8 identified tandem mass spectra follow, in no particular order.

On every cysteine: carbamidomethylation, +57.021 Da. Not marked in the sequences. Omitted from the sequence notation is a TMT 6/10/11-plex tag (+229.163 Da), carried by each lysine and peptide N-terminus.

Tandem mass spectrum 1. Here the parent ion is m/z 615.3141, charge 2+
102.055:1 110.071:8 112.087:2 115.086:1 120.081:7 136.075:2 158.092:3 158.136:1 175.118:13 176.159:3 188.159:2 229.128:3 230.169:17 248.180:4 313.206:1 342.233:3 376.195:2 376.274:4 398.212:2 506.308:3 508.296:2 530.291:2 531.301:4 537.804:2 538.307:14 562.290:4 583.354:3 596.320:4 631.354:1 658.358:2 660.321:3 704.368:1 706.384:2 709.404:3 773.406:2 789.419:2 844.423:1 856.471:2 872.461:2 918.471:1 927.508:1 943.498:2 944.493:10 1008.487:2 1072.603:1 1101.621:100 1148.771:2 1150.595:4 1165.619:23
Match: M(ox)M(ox)AEIFAR
Match confidence: 90%
Other candidates: none
Elemental formula: C50[13C]4H89N12[15N]O15S2; Precursor error: -0.9 ppm; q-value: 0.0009; Stretches of unproven order: M1-M2, A3-E4, I5-A7
Ions assigned: 102.055 = imm(E); 112.087 = imm(R-NH3); 120.081 = imm(F); 158.092 = y1-NH3; 175.118 = y1; 229.128 = y2-NH3; 230.169 = cleaved tag; 376.195 = y3-NH3; 506.308 = y4; 660.321 = b4-CH4SO; 706.384 = y6; 773.406 = b5-CH4SO

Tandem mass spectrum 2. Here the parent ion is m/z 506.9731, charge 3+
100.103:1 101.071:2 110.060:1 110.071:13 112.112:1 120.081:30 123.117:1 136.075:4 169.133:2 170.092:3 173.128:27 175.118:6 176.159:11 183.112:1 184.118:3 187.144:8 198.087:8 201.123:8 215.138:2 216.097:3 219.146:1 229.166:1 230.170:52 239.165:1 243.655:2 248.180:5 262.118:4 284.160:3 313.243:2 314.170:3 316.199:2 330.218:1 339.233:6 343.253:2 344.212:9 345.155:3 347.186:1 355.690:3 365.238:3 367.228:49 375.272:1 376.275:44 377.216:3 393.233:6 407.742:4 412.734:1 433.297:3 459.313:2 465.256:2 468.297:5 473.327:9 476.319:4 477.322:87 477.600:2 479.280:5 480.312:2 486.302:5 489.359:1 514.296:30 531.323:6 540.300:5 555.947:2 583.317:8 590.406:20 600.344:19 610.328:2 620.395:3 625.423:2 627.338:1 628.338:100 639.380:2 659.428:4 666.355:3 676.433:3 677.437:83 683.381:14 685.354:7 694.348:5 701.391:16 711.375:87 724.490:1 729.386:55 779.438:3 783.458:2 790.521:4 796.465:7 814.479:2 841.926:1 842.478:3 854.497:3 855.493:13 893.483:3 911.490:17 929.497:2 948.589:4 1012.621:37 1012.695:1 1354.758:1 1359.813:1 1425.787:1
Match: HFNTISITK
Match confidence: 99%
Other candidates: none
Elemental formula: C64[13C]8H117N15[15N]2O18; Precursor error: +0.2 ppm; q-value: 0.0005; Source protein: Dynein axonemal heavy chain 7 (NEMVEDRAFT_v1g161999, A7RRR2); Protein positions: 2027-2035; Stretches of unproven order: none
Ions assigned: 110.071 = imm(H); 120.081 = imm(F); 173.128 = internal-IS-CO; 183.112 = internal-IS-H2O; 184.118 = b1(2+); 187.144 = internal-TI-CO; 198.087 = internal-NT-H2O; 201.123 = internal-IS; 215.138 = internal-TI; 216.097 = internal-NT; 230.170 = cleaved tag; 239.165 = y2(2+); 262.118 = internal-FN; 330.218 = y4-H2O(2+); 339.233 = a1; 367.228 = b1; 376.275 = y1; 412.734 = b5-H2O(2+); 459.313 = y2-H2O; 465.256 = b6(2+); 477.322 = y2; 486.302 = a2; 514.296 = b2; 590.406 = y3; 600.344 = a3; 610.328 = b3-H2O; 628.338 = b3; 659.428 = y4-H2O; 677.437 = y4; 701.391 = a4; 711.375 = b4-H2O; 729.386 = b4; 790.521 = y5; 911.490 = b6-H2O; 929.497 = b6

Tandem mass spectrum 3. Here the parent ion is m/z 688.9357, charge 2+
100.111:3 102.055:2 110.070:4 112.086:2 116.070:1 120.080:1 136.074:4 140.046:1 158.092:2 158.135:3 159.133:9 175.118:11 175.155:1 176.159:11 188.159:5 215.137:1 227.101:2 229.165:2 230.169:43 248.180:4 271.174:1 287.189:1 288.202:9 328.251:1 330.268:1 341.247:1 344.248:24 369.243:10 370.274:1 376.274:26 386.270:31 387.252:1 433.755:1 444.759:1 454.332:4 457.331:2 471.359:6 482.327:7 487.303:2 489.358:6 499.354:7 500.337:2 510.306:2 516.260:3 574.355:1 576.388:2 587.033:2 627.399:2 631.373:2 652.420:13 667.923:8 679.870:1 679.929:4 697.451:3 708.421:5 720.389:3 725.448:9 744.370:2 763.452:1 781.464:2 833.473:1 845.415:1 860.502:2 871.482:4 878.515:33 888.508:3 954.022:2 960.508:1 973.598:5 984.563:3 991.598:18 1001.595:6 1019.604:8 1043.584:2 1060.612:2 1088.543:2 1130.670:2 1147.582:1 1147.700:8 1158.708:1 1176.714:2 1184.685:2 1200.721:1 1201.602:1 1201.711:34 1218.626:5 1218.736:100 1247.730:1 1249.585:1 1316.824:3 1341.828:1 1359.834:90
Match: RLPEYLK
Match confidence: 99%
Other candidates: none
Elemental formula: C59[13C]8H111N13[15N]2O15; Precursor error: -1.8 ppm; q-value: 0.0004; Source protein: Uncharacterized protein (NEMVEDRAFT_v1g240988, A7RVK1); Protein positions: 264-270; Stretches of unproven order: none
Ions assigned: 102.055 = imm(E); 112.086 = imm(R-NH3); 136.074 = imm(Y); 230.169 = cleaved tag; 376.274 = y1; 386.270 = b1; 444.759 = b5(2+); 471.359 = a2; 482.327 = b2-NH3; 489.358 = y2; 499.354 = b2; 652.420 = y3; 679.929 = prec-H2O(2+); 697.451 = a4; 708.421 = b4-NH3; 725.448 = b4; 763.452 = y4-H2O; 781.464 = y4; 860.502 = y5-H2O; 871.482 = b5-NH3; 878.515 = y5; 888.508 = b5; 973.598 = a6; 984.563 = b6-NH3; 991.598 = y6; 1001.595 = b6

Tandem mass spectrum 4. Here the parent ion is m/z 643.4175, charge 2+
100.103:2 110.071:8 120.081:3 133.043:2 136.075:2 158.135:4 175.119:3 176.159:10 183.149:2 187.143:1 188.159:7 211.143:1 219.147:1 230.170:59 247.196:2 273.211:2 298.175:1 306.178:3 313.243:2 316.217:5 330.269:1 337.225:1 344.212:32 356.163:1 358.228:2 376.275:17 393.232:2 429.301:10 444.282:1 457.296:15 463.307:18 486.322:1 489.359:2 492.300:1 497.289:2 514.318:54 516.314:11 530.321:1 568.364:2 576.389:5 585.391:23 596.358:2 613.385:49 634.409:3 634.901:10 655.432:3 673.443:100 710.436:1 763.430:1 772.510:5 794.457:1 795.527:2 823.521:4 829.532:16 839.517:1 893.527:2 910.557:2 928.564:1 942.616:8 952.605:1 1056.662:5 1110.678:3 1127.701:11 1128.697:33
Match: NLGVPLSK
Match confidence: 99%
Other candidates: none
Elemental formula: C53[13C]8H106N12[15N]2O15; Precursor error: +2.6 ppm; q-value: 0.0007; Source protein: FAD-binding PCMH-type domain-containing protein (NEMVEDRAFT_v1g192610, A7SR70); Protein positions: 679-686; Stretches of unproven order: none
Ions assigned: 183.149 = internal-PL-CO; 211.143 = internal-PL; 230.170 = cleaved tag; 298.175 = internal-PLS; 316.217 = a1; 337.225 = y4(2+); 344.212 = b1; 376.275 = y1; 429.301 = a2; 457.296 = b2; 463.307 = y2; 486.322 = a3; 497.289 = b3-NH3; 514.318 = b3; 576.389 = y3; 585.391 = a4; 596.358 = b4-NH3; 613.385 = b4; 634.409 = prec-H2O(2+); 634.901 = prec-NH3(2+); 655.432 = y4-H2O; 673.443 = y4; 710.436 = b5; 772.510 = y5; 795.527 = a6; 823.521 = b6; 829.532 = y6; 893.527 = b7-NH3; 910.557 = b7; 942.616 = y7

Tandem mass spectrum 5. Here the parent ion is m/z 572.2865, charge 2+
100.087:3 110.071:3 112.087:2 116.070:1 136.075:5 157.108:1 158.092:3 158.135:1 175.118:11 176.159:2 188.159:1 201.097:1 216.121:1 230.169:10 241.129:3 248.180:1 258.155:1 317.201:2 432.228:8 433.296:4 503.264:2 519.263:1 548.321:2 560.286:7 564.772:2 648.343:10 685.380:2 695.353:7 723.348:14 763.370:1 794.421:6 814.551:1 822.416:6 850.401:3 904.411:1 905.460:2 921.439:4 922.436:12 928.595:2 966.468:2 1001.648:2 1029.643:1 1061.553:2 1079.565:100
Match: SDAGYVM(ox)R
Match confidence: 99%
Other candidates: none
Elemental formula: C45[13C]4H79N12[15N]O16S; Precursor error: -0.7 ppm; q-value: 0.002; Source protein: Vinculin (NEMVEDRAFT_v1g245872, A7SKI3); Protein positions: 888-895; Stretches of unproven order: none
Ions assigned: 112.087 = imm(R-NH3); 136.075 = imm(Y); 157.108 = y1-H2O; 158.092 = y1-NH3; 175.118 = y1; 230.169 = cleaved tag; 258.155 = y2-CH4SO; 317.201 = b1; 432.228 = b2; 503.264 = b3; 560.286 = b4; 648.343 = y6-CH4SO; 695.353 = a5; 723.348 = b5; 763.370 = y7-CH4SO; 794.421 = a6; 822.416 = b6

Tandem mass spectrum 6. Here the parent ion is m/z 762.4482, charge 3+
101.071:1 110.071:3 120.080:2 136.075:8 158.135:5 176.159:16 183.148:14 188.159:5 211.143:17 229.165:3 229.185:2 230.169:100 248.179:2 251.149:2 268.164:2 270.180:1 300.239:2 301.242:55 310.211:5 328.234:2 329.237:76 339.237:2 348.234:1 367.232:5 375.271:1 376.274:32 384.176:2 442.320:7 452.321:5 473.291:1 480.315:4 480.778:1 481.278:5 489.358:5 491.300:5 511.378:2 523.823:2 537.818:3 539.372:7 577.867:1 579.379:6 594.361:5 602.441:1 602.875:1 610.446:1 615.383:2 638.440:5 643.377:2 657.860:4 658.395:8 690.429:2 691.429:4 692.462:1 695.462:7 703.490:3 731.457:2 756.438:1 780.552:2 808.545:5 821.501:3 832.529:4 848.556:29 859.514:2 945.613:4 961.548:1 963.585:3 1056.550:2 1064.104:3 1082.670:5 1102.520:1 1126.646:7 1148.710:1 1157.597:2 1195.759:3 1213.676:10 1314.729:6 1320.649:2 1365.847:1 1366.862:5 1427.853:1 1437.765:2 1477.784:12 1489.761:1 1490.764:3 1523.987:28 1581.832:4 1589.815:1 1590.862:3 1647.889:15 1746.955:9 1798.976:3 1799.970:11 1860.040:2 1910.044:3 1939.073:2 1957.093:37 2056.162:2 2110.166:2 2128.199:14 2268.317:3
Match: VPLVGLYTSYDKDK
Match confidence: 99%
Other candidates: none
Elemental formula: C98[13C]12H176N19[15N]3O29; Precursor error: -2.6 ppm; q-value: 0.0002; Source protein: Protein disulfide-isomerase (NEMVEDRAFT_v1g193399, A7STM8); Protein positions: 392-405; Stretches of unproven order: none
Ions assigned: 136.075 = imm(Y); 183.148 = internal-PL-CO; 211.143 = internal-PL; 230.169 = cleaved tag; 270.180 = internal-LVG; 301.242 = a1; 310.211 = internal-PLV; 329.237 = b1; 367.232 = internal-PLVG; 376.274 = y1; 473.291 = y2-H2O; 480.315 = internal-PLVGL; 491.300 = y2; 511.378 = a3; 539.372 = b3; 610.446 = a4; 638.440 = b4; 643.377 = internal-PLVGLY; 657.860 = y7(2+); 695.462 = b5; 756.438 = prec-H2O(3+); 780.552 = a6; 808.545 = b6; 848.556 = y3; 963.585 = y4; 1126.646 = y5; 1213.676 = y6; 1314.729 = y7; 1437.765 = b11; 1477.784 = y8; 1590.862 = y9; 1647.889 = y10; 1746.955 = y11; 1860.040 = y12; 1910.044 = b13; 1939.073 = y13-H2O; 1957.093 = y13

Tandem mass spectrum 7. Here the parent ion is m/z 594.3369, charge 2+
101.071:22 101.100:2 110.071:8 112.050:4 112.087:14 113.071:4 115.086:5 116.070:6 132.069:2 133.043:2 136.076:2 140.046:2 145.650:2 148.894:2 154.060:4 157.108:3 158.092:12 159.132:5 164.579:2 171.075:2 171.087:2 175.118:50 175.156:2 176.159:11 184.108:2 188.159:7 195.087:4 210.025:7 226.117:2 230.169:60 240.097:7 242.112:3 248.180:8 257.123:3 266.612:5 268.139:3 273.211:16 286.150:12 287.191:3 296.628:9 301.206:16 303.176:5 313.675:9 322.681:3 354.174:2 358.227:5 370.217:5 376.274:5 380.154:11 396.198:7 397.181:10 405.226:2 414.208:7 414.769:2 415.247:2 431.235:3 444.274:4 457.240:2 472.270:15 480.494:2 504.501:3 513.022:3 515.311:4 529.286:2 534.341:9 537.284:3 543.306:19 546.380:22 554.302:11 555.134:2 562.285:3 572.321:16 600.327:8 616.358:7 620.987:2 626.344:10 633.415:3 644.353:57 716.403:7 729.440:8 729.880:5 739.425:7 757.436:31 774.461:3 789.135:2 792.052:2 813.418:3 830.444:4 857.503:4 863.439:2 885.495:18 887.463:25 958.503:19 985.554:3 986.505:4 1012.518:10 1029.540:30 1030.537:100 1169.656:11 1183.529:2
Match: AGNATIQQR
Match confidence: 99%
Other candidates: none
Elemental formula: C46[13C]4H87N16[15N]O16; Precursor error: -2.4 ppm; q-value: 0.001; Source protein: SMC hinge domain-containing protein (NEMVEDRAFT_v1g170847, A7SI31); Protein positions: 872-880; Stretches of unproven order: none
Ions assigned: 101.071 = imm(Q); 112.087 = imm(R-NH3); 157.108 = y1-H2O; 158.092 = y1-NH3; 175.118 = y1; 230.169 = cleaved tag; 273.211 = a1; 286.150 = y2-NH3; 301.206 = b1; 303.176 = y2; 358.227 = b2; 414.208 = y3-NH3; 431.235 = y3; 444.274 = a3; 472.270 = b3; 515.311 = a4; 543.306 = b4; 616.358 = a5; 626.344 = b5-H2O; 644.353 = b5; 716.403 = y6; 729.440 = a6; 739.425 = b6-H2O; 757.436 = b6; 813.418 = y7-NH3; 830.444 = y7; 857.503 = a7; 885.495 = b7; 887.463 = y8

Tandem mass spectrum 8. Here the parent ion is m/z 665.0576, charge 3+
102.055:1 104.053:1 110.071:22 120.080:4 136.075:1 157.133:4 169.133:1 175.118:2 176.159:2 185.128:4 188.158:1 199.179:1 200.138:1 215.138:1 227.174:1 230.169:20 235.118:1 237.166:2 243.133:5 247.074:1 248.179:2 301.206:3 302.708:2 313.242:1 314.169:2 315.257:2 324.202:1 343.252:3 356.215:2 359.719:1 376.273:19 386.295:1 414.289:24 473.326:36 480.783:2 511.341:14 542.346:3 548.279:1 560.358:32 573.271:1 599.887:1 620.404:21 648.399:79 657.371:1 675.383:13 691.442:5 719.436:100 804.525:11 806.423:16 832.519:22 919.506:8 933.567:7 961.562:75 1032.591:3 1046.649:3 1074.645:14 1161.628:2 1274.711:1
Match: ALPHAIELLMDSPK
Match confidence: 99%
Other candidates: none
Elemental formula: C85[13C]8H155N19[15N]2O24S; Precursor error: +1.3 ppm; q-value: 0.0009; Source protein: Gephyrin (NEMVEDRAFT_v1g171664, A7SKS5); Protein positions: 153-166; Stretches of unproven order: none
Ions assigned: 102.055 = imm(E); 104.053 = imm(M); 110.071 = imm(H); 157.133 = internal-AI-CO; 185.128 = internal-AI; 199.179 = internal-LL-CO; 215.138 = internal-IE-CO; 227.174 = internal-LL; 230.169 = cleaved tag; 235.118 = internal-PH; 237.166 = y2(2+); 243.133 = internal-IE; 247.074 = internal-MD; 301.206 = b1; 314.169 = internal-AIE; 356.215 = internal-IEL; 376.273 = y1; 386.295 = a2; 414.289 = b2; 473.326 = y2; 511.341 = b3; 542.346 = y3-H2O; 548.279 = internal-PHAIE; 560.358 = y3; 620.404 = a4; 648.399 = b4; 657.371 = y4-H2O; 675.383 = y4; 691.442 = a5; 719.436 = b5; 804.525 = a6; 806.423 = y5; 832.519 = b6; 919.506 = y6; 933.567 = a7; 961.562 = b7; 1032.591 = y7; 1046.649 = a8; 1074.645 = b8; 1161.628 = y8; 1274.711 = y9

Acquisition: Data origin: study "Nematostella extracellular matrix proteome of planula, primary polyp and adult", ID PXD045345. The sample under study is from Nematostella vectensis. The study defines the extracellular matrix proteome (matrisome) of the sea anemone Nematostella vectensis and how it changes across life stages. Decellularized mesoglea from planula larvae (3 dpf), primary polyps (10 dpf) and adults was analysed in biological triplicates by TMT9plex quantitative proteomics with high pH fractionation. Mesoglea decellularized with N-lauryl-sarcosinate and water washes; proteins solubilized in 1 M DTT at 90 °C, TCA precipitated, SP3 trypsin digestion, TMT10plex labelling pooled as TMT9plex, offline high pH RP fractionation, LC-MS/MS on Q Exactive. Proteins were cut into peptides with trypsin. Run on Q Exactive.